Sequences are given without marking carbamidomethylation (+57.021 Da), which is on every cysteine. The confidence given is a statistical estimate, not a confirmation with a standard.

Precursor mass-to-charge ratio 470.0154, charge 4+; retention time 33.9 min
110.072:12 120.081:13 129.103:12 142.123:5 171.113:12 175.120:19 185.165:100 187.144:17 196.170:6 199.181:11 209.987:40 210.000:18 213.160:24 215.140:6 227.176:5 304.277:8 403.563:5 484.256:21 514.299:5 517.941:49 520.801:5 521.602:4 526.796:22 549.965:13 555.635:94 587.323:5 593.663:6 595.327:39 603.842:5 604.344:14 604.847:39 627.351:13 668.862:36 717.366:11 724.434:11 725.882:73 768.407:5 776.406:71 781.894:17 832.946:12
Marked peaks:
- 110.072: immonium H
- 120.081: immonium F
- 175.120: y1
- 185.165: a2
- 187.144: int LT-CO
- 199.181: int IL-CO
- 213.160: b2
- 215.140: int LT
- 227.176: int IL
- 484.256: y12 3+
- 514.299: y4
- 517.941: y13 3+
- 526.796: y9 2+
- 555.635: y14 3+
- 595.327: y10 2+
- 668.862: y11 2+
- 717.366: y12-NH3 2+
- 724.434: y6
- 725.882: y12 2+
- 776.406: y13 2+
- 832.946: y14 2+
Ranked matches: {"VILTNFHDGRPLPIER": "99%"}
Calculated mass: 1876.0319 Da | Precursor error: +0.3 ppm | Backbone bonds with an ion: 9 of 15 | Species: Homo sapiens | Precursor neutral mass: 1876.032 Da

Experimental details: The origin of the sample is Homo sapiens. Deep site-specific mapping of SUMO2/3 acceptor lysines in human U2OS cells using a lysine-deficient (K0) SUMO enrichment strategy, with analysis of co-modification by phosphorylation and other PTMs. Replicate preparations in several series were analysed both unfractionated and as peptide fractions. Conditions of this sample: strain: U2OS; material: cells; method: Q Exactive HF; fraction: F6. For these spectra the fragmentation method was HCD.